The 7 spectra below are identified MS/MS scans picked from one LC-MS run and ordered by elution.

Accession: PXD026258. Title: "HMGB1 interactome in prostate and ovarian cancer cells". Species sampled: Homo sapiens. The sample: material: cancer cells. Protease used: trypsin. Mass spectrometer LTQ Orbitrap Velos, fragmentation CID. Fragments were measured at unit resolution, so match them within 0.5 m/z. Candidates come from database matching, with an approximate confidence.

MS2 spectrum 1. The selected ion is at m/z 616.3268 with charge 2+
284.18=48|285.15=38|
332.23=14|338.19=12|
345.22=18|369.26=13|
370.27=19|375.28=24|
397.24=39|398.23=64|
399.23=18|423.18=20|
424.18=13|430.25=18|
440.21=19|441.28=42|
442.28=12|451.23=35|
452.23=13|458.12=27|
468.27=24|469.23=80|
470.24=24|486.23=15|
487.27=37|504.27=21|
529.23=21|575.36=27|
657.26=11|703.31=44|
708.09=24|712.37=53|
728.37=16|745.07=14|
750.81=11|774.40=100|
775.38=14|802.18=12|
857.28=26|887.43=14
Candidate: GLCAIAQAESLR (90%)
Interpreted peaks: b4 at 345.22 | y3 at 375.28 | a5 at 430.25 | b5-H2O at 440.21 | b5 at 458.12 | y4-H2O at 486.23 | y4 at 504.27 | b6 at 529.23 | y5 at 575.36 | b7 at 657.26 | y6 at 703.31 | b8 at 728.37 | y7 at 774.40 | y7 13C at 775.38 | b9 at 857.28 | y8 at 887.43

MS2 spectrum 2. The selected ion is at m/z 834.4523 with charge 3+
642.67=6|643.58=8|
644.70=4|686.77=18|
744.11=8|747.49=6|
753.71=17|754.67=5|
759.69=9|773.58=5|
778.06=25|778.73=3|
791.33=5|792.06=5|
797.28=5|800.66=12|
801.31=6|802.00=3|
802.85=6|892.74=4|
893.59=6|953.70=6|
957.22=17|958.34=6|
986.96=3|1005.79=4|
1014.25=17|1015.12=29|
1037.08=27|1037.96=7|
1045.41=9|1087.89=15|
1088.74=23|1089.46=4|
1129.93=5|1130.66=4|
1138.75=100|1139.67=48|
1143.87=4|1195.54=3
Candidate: ILTFDQLALDSPKGCGTVLLSGPR (90%)
Interpreted peaks: y14++ at 686.77 | y15++ at 744.11 | y16++ at 800.66 | b15++ at 802.00 | y18++ at 892.74 | y20++ at 1014.25 | y21++ at 1087.89 | b10 at 1130.66

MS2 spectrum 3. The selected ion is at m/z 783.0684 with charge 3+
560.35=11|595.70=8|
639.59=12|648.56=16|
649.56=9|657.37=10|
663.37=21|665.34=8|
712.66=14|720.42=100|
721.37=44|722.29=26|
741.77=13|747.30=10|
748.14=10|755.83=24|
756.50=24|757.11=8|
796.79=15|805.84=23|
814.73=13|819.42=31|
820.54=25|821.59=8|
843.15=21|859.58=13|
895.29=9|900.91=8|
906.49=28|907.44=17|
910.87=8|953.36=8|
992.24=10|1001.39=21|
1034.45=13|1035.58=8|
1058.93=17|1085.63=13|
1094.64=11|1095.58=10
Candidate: ELSGTIKEILGTAQSVGCNVDGR (90%)
Interpreted peaks: y5 at 560.35 | b13++ at 657.37 | y6 at 663.37 | y7 at 720.42 | y7 13C at 721.37 | b16++ at 814.73 | y8 at 819.42 | b17++ at 843.15 | y9 at 906.49 | y9 13C at 907.44 | b20-H2O++ at 992.24 | y10 at 1034.45 | y10 13C at 1035.58 | b21++ at 1058.93

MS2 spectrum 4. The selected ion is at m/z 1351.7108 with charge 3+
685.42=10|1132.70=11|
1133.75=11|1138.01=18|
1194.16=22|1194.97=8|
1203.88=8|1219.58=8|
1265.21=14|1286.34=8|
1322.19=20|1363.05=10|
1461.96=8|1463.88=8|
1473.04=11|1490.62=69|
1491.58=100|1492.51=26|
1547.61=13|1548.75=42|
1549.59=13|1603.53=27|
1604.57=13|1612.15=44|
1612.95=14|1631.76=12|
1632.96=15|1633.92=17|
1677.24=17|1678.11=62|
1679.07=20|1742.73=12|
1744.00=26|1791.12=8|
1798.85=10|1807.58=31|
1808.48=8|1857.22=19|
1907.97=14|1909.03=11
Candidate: QLTVQMMQNPQILAALQERLDGLVETPTGYIESLPR (90%)
Interpreted peaks: y10 at 1132.70 | y27++ at 1490.62 | y28++ at 1547.61 | y15 at 1631.76 | y30++ at 1677.24 | y31++ at 1742.73

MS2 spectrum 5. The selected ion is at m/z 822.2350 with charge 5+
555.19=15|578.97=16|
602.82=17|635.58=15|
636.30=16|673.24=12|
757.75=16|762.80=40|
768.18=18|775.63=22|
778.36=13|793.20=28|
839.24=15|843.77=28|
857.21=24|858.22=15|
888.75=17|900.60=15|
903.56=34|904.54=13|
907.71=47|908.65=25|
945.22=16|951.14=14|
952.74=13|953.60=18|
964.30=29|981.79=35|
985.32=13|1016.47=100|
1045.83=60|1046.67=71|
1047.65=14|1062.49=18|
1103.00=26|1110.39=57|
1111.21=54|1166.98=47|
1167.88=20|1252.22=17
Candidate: KGNYSERVGAGAPVYLAAVLEYLTAEILELAGNAARDNK (90%)
Interpreted peaks: b19+++ or b13-H2O++ at 635.58 | y12++ at 636.30 | b20+++ at 673.24 | b15++ at 775.63 | y15++ at 793.20 | b19++ at 952.74 | y18++ at 981.79 | y19++ at 1045.83 | b10 at 1062.49 | y20++ at 1103.00

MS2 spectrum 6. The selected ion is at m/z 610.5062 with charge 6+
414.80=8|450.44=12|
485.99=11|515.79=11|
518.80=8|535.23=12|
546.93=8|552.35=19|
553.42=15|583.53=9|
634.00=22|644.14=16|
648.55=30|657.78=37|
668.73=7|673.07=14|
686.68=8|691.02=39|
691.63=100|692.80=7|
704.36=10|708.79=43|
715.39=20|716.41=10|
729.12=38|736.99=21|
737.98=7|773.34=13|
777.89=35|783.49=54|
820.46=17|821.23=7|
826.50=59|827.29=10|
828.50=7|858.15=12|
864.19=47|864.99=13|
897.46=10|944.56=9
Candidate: VGAGAPVYLAAVLEYLTAEILELAGNAARDNKKTR (90%)
Interpreted peaks: b9++ at 414.80 | b7 at 552.35 | y17+++ at 634.00 | y18+++ at 657.78 | y19+++ at 691.02 | b8 at 715.39 | b8 13C at 716.41 | y20+++ at 729.12 | y21+++ at 783.49 | y22+++ at 826.50 | y23+++ at 864.19

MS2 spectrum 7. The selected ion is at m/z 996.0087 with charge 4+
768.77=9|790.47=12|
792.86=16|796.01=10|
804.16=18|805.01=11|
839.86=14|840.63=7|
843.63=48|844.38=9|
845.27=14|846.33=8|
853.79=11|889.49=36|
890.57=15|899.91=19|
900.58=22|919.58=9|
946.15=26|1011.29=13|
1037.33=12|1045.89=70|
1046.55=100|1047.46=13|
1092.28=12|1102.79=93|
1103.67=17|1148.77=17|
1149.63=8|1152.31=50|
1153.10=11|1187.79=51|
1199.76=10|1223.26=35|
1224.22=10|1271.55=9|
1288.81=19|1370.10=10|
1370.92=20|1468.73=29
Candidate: GNYAERVGAGAPVYMAAVLEYLTAEILELAGNAARDNK (90%)
Interpreted peaks: y21+++ or b15++ at 768.77 | b7 at 790.47 | b17++ at 839.86 | y16++ at 843.63 | y8 at 845.27 | y8 13C at 846.33 | b18++ at 889.49 | b19++ at 946.15 | y30+++ or y19++ at 1045.89 | b11 at 1046.55 | b11 13C at 1047.46 | b21++ at 1092.28 | y20++ at 1102.79 | b22++ at 1148.77 | y21++ at 1152.31 | y22++ at 1187.79 | y23++ at 1223.26 | y12 at 1271.55 | y24++ at 1288.81 | y25++ at 1370.10